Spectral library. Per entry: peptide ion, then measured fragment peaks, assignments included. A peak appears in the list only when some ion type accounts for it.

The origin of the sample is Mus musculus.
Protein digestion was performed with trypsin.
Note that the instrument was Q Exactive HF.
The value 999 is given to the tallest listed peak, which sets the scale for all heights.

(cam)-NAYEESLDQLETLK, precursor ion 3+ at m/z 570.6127
129.102|150 y1-H2O
130.086|188 y1-NH3
136.076|338 imm(Y)
144.077|158 a1
147.113|305 y1
172.072|200 b1
173.128|146 internal SL-CO
187.144|127 internal TL-CO
197.129|93 internal TL-H2O
201.124|76 internal SL
213.088|90 internal ET-H2O
215.114|584 a2
215.140|156 internal TL
226.083|162 b2-NH3
229.118|69 internal LD
231.098|56 internal ET
243.109|999 b2
243.135|159 internal LE
244.091|292 internal DQ
260.197|165 y2
265.118|170 internal YE-CO
293.114|299 internal YE
326.172|182 internal LET-H2O
328.114|84 internal EES-H2O
344.182|171 internal LET
346.125|72 internal EES
357.177|92 internal LDQ
361.244|356 y3
389.145|277 b3-NH3
406.170|261 b3
422.157|159 internal YEE
472.278|189 y4-H2O
490.285|381 y4
509.188|88 internal YEES
518.190|46 b4-NH3
535.211|229 b4
603.372|478 y5
664.253|49 b5
713.420|115 y6-H2O
714.407|400 y6-NH3
731.432|242 y6
733.275|52 b6-H2O
828.449|37 y7-H2O
846.456|692 y7
How sure: strong